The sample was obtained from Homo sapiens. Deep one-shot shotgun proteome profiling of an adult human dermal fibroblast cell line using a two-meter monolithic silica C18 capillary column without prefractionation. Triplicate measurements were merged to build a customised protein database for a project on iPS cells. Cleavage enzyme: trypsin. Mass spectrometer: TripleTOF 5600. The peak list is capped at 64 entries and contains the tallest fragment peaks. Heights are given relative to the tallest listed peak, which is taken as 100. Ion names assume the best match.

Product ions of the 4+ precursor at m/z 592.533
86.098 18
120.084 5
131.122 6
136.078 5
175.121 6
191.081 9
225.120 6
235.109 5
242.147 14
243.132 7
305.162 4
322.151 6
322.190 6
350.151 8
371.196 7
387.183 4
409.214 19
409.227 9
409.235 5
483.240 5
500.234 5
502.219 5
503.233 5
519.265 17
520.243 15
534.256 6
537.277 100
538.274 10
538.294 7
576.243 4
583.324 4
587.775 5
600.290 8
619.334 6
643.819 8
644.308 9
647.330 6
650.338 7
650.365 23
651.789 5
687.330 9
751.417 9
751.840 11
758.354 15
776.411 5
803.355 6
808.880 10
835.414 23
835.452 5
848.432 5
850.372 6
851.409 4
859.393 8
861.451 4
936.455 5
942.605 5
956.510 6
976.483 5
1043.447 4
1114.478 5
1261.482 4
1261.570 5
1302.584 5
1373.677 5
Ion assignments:
175.12,y1
322.19,y2
409.21,y3
537.28,y4
650.37,y5
751.42,y6
242.15,b2
371.20,b3
500.23,b4
1302.58,b10
687.33,b11^2
751.84,b12^2
808.88,b13^2
859.39,b14^2
305.16,y2-NH3
519.27,y4-H2O
520.24,y4-NH3
848.43,y7-NH3
976.48,y8-H2O
225.12,b2-NH3
850.37,b14-H2O^2
235.11,int(SF)
86.10,immonium L/I
120.08,immonium F
Likeliest peptide: LQEEM(+15.99)LQREEAENTLQSFR
Conf.: high
Molecular formula: C98H159N29O37S
Calculated monoisotopic mass: 2366.1172 Da
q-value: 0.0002
Species: Homo sapiens
Order not shown by the fragments: L1-Q2, M5-E10